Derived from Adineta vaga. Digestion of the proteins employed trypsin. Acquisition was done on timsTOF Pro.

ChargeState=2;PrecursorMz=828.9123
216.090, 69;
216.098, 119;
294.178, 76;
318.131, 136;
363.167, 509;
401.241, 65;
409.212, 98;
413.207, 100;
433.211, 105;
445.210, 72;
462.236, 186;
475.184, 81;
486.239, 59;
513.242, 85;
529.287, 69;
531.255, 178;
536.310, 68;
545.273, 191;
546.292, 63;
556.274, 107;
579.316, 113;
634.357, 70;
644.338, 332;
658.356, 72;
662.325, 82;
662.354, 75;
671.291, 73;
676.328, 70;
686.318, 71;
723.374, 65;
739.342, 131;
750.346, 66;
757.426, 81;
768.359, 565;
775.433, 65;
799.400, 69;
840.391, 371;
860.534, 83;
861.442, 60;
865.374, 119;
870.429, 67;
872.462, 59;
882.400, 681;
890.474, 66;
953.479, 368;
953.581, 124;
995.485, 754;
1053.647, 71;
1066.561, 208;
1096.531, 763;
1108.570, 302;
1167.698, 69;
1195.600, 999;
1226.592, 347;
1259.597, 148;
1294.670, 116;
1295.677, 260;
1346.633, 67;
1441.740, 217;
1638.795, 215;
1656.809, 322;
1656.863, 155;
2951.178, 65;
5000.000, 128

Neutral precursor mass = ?
Computed: 1655.810 Da. Method: (m/z − 1.00728) × 2.

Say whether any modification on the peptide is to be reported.
No.

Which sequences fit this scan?
1. SQFVSIINPDFDFK	90%

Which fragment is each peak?
y(10) 1195.600; y(8) 995.485; y(7) 882.400; y(6) 768.359; b(3) 363.167; b(6)-H2O 644.338; y(9) 1108.570; y(12) 1441.740; b(4) 462.236; b(5)-H2O 531.255; b(2) 216.098; y(7)-NH3 865.374; y(11) 1294.670; y(4) 556.274; y(3) 409.212; int. PDFD 475.184; b(7)-H2O 757.426; b(6) 662.354; b(4)-NH3 445.210; a(6) 634.357; b(12)-NH3 1346.633; y(6)-H2O 750.346; b(7) 775.433

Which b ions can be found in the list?
b2, b3, b4, b6 and b7.

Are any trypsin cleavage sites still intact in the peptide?
It has none.

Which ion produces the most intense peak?
The ion observed at m/z 1195.600 is y(10). It represents the last 10 residues (SIINPDFDFK), charge 1+.

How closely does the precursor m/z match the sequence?
The m/z should be 828.9170 in theory, so the error is -5.7 ppm.